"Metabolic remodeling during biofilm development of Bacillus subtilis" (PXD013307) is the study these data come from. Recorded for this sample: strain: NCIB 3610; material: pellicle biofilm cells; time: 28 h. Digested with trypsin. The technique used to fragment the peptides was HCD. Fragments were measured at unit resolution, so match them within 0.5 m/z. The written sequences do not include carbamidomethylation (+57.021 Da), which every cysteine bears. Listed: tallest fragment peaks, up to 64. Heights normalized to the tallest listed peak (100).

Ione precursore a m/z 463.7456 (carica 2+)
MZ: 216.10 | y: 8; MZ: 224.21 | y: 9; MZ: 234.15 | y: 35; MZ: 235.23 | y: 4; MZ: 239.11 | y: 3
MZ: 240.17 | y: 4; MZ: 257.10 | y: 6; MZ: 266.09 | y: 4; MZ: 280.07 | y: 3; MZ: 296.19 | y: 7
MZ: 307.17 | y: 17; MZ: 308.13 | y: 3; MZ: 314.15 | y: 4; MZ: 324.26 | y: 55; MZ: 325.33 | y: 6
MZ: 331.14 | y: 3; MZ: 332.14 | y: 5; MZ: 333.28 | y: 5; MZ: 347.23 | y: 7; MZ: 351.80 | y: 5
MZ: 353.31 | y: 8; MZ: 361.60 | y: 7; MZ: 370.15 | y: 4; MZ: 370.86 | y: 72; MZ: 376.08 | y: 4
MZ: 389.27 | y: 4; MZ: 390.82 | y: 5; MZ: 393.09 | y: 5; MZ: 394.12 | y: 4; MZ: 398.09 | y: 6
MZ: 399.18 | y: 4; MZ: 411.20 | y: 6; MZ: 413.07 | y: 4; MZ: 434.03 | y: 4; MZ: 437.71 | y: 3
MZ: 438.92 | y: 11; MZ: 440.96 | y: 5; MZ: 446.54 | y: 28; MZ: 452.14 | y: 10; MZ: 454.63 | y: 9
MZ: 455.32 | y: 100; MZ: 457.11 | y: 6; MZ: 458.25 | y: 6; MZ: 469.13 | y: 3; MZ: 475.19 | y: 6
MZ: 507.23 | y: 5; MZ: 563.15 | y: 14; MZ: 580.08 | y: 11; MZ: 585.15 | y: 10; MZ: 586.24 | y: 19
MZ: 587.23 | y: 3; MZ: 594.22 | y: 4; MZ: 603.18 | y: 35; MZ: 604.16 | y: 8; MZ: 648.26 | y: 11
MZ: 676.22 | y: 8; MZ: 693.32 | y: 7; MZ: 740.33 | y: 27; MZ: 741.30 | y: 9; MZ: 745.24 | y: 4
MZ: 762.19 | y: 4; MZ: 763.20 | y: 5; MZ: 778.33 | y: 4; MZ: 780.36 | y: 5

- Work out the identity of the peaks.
  234.15 → y2
347.23 → y3
475.19 → y4
603.18 → y5
740.33 → y6
370.86 → y6++
324.26 → b2
452.14 → b3
580.08 → b4
693.32 → b5
780.36 → b6
216.10 → y2-H2O
458.25 → y4-NH3
586.24 → y5-NH3
563.15 → b4-NH3
296.19 → a2
454.63 → precursor-H2O++
587.23 → y5-NH3 isotope
604.16 → y5 isotope
741.30 → y6 isotope

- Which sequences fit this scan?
  1) WHQQISK	99%

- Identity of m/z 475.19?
  m/z 475.19 is identified as y4, representing the last 4 residues (QISK), charge 1+.

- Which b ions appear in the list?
  b2, b3, b4, b5 and b6.